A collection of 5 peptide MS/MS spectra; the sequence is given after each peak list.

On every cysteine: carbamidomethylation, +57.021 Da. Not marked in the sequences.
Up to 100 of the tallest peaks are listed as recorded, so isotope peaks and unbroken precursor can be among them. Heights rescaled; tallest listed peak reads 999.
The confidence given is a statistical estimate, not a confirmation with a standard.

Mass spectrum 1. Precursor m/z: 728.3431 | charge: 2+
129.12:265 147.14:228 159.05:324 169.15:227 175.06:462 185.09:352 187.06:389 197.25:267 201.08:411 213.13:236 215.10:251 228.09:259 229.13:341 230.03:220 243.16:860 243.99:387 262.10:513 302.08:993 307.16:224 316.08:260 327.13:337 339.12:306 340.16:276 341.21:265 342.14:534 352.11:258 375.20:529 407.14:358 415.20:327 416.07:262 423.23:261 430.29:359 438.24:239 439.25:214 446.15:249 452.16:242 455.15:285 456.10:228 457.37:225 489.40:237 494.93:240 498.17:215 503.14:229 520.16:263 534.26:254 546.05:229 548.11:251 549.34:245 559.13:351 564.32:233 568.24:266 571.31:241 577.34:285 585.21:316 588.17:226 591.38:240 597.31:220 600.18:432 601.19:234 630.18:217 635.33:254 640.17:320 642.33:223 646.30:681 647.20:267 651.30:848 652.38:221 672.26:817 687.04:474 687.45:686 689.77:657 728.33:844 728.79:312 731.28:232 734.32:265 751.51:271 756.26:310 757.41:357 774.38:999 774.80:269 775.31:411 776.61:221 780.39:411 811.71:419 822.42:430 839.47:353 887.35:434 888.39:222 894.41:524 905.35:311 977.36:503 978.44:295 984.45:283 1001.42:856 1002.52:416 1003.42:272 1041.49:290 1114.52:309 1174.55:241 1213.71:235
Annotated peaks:
175.06  y1
262.10  y2
375.20  y3
651.30  y5
780.39  y6
894.41  y7
1041.49  y8
635.33  y10²⁺
187.06  b2
302.08  b3
415.20  b4
159.05  a2
534.26  a5
652.38  y5 13C
Proposed peptide: DADLM[+15.9949]NEYIISR, 0.99
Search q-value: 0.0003

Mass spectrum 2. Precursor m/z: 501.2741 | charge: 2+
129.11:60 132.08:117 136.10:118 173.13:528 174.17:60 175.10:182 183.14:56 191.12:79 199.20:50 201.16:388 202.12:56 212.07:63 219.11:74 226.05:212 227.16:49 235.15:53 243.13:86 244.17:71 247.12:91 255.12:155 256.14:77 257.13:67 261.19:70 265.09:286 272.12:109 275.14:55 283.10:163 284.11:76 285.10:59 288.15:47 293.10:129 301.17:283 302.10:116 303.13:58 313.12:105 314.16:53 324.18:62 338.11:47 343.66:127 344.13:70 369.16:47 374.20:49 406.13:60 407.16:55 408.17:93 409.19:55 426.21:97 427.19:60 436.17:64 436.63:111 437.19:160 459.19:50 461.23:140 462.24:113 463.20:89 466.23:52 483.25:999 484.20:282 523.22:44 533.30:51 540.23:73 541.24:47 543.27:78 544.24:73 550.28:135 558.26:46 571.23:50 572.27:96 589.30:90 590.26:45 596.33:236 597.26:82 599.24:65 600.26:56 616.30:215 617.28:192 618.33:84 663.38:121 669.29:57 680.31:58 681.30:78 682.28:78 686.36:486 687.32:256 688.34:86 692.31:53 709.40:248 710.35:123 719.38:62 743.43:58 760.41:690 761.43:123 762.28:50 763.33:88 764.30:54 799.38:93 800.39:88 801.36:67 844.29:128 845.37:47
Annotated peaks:
175.10  y1
272.12  y2
483.25  y4
596.33  y5
709.40  y6
293.10  b2
406.13  b3
616.30  b5
255.12  y2-NH3
369.16  y3-NH3
466.23  y4-NH3
275.14  b2-H2O
265.09  a2
799.38  a7
136.10  Imm-Y
484.20  y4 13C
597.26  y5 13C
710.35  y6 13C
Proposed peptide: EYLIPNPR, 0.99
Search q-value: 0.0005

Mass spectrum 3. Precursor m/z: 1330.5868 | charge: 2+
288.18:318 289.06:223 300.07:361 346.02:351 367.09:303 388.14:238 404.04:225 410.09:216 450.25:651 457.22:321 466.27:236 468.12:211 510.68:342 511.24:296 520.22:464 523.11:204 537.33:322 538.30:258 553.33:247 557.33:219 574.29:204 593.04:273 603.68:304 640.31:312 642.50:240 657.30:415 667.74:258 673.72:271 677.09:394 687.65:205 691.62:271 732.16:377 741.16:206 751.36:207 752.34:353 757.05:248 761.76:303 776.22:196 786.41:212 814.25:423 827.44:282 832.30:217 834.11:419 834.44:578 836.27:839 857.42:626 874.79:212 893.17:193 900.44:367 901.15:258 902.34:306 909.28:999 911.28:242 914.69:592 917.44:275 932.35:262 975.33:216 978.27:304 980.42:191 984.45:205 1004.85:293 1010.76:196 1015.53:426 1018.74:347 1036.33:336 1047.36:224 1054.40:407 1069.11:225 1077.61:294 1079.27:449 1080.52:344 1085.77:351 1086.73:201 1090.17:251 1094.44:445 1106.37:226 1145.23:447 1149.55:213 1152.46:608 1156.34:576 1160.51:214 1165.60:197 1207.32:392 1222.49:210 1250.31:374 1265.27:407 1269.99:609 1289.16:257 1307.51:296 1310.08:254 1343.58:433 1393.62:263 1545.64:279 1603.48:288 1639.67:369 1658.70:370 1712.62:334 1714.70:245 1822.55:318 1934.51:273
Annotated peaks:
404.04  y4
1077.61  y11
603.68  y12²⁺
1343.58  y13
911.28  y18²⁺
1712.62  b15
975.33  a8
Proposed peptide: TNGYFAWYLGGSHEETSTTPGDGGR, 0.90
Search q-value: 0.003

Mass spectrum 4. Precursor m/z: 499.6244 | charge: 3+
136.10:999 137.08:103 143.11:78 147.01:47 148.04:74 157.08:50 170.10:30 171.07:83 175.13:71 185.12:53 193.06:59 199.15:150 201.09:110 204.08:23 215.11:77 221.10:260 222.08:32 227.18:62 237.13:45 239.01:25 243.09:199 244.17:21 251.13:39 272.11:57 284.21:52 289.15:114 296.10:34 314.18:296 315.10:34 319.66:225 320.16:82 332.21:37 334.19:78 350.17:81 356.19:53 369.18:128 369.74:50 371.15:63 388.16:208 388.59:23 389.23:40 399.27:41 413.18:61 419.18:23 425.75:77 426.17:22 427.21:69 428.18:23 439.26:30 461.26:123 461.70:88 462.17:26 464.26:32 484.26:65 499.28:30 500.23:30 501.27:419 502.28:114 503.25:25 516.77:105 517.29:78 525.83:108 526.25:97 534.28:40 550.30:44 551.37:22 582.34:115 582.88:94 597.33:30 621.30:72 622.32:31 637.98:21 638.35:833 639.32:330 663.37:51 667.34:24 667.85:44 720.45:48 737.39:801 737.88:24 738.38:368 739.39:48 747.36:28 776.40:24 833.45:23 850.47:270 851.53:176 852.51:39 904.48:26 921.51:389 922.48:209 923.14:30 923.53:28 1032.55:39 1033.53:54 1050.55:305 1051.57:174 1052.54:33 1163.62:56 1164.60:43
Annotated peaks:
175.13  y1
289.15  y2
388.16  y3
638.35  y5
319.66  y5²⁺
737.39  y6
369.18  y6²⁺
850.47  y7
425.75  y7²⁺
921.51  y8
461.26  y8²⁺
1050.55  y9
525.83  y9²⁺
1163.62  y10
582.34  y10²⁺
667.34  y12²⁺
221.10  b2
334.19  b3
157.08  y1-H2O
272.11  y2-NH3
371.15  y3-NH3
484.26  y4-NH3
621.30  y5-NH3
516.77  y9-H2O²⁺
193.06  a2
136.10  Imm-Y
622.32  y5-NH3 13C
639.32  y5 13C
851.53  y7 13C
922.48  y8 13C
1051.57  y9 13C
1164.60  y10 13C
Proposed peptide: YGLLEAIVHLVNR, 0.99
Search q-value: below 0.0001

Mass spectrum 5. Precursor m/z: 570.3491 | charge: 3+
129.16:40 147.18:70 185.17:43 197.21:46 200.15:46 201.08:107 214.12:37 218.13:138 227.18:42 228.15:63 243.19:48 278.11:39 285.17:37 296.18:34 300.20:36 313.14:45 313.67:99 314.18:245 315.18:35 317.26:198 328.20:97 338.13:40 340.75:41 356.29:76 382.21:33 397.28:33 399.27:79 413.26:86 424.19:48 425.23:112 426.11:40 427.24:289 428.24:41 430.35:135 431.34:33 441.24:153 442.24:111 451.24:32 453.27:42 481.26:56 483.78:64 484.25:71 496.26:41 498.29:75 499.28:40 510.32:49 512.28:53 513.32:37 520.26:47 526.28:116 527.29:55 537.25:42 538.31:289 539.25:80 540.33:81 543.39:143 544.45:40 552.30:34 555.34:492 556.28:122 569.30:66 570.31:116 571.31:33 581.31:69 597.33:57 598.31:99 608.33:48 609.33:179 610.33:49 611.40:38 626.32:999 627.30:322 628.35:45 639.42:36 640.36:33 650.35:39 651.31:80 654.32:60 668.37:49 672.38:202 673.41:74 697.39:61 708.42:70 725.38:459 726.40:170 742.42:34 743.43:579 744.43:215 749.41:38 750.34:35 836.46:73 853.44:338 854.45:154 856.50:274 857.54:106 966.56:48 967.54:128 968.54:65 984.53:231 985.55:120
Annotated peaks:
218.13  y2
317.26  y3
430.35  y4
543.39  y5
672.38  y6
743.43  y7
856.50  y8
984.53  y9
328.20  b4
441.24  b5
555.34  b6
626.32  b7
313.67  b7²⁺
725.38  b8
853.44  b9
427.24  b9²⁺
966.56  b10
200.15  y2-H2O
201.08  y2-NH3
526.28  y5-NH3
967.54  y9-NH3
424.19  b5-NH3
537.25  b6-H2O
538.31  b6-NH3
608.33  b7-H2O
609.33  b7-NH3
598.31  a7
413.26  y4-NH3 or a5
431.34  y4 13C
539.25  b6-NH3 13C
544.45  y5 13C
556.28  b6 13C
610.33  b7-NH3 13C
627.30  b7 13C
673.41  y6 13C
744.43  y7 13C
854.45  b9 13C
857.54  y8 13C
968.54  y9-NH3 13C
985.55  y9 13C
Proposed peptide: KGAALNAVQIAELLVAK, 0.99
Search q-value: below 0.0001

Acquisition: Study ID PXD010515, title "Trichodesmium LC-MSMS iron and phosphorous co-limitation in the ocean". Organism of origin: Trichodesmium erythraeum IMS101. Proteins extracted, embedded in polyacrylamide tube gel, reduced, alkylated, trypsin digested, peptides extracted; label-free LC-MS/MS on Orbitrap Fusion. Experimental condition: strain: IMS101. The proteins were cleaved with trypsin. Which instrument? Orbitrap Fusion. Expect fragment mass errors of up to 0.5 m/z.